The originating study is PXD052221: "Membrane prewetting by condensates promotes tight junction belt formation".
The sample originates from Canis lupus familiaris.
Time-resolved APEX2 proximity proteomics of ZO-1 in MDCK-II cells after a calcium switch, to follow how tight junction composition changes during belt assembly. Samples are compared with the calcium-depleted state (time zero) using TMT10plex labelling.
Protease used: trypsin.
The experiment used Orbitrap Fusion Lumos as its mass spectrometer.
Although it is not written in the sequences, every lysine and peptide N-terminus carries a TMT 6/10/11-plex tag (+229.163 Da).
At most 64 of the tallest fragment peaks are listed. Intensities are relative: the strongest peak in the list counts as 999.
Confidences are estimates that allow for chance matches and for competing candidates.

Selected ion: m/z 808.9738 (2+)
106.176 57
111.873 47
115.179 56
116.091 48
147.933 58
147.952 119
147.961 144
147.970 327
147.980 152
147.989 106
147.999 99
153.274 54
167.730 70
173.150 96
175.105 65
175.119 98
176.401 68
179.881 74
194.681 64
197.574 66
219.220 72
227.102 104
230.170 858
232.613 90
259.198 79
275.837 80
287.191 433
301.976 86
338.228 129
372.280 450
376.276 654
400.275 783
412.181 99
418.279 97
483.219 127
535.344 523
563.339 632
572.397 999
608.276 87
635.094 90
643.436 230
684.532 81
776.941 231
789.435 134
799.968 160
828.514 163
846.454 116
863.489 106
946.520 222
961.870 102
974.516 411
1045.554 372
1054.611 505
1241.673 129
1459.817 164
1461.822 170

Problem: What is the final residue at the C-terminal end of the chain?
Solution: Lysine [K].

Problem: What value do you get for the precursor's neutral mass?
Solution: Result 1615.933 Da; calc: (m/z − 1.00728) × 2.

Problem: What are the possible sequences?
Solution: GLYPEGQAPVK (very high)

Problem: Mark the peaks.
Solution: 572.397 = y(3) | 230.170 = tag ion | 400.275 = b(2) | 376.276 = y(1) | 563.339 = b(3) | 535.344 = a(3) | 1054.611 = y(8) | 372.280 = a(2) | 287.191 = b(1) | 974.516 = b(7) | 1045.554 = b(8) | 643.436 = y(4) | 946.520 = a(7) | 828.514 = y(6) | 799.968 = p-H2O^2+ | 789.435 = b(5) | 1241.673 = b(10) | 483.219 = PEGQA internal | 846.454 = b(6) | 227.102 = PE internal | 412.181 = PEGQ internal | 259.198 = a(1)

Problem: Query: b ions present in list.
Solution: b1, b2, b3, b5, b6, b7, b8 and b10.

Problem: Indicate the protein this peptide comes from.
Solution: Transgelin (TAGLN2, A0A8P0T0V1), residues 537 to 547 (not unique: other genes encoding it, 4).